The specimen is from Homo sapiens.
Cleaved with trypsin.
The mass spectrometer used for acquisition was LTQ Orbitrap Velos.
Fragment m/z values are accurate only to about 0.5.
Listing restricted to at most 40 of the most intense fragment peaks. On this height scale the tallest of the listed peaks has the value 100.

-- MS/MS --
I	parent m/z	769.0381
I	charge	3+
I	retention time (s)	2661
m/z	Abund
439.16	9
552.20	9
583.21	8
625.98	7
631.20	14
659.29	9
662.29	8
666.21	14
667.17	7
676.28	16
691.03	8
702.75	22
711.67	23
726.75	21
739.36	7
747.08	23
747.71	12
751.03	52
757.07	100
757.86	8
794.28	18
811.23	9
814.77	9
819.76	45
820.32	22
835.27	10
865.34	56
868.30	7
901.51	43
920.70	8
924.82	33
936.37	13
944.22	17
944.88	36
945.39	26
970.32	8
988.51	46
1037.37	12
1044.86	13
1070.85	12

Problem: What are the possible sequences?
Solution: ESLSSYWESAKTAAQNLYEK (confidence 0.99)

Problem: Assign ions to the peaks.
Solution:
439.16 y3
552.20 y4
666.21 y5
794.28 y6
865.34 y7
936.37 y8
1037.37 y9
583.21 y10(2+)
662.29 y12(2+)
726.75 y13(2+)
819.76 y14(2+)
901.51 y15(2+)
944.88 y16(2+)
988.51 y17(2+)
659.29 y17(3+)
1044.86 y18(2+)
667.17 b6
835.27 b7-H2O
676.28 b12-H2O(2+)
868.30 b16-H2O(2+)
924.82 b17-H2O(2+)
1070.85 b19-H2O(2+)

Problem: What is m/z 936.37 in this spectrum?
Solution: m/z 936.37 represents y8, namely the last 8 residues (AAQNLYEK), charge 1+.

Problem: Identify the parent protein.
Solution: Apolipoprotein C-II (APOC2, P02655), residues 42 to 61.

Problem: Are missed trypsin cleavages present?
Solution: n = 1; after K11.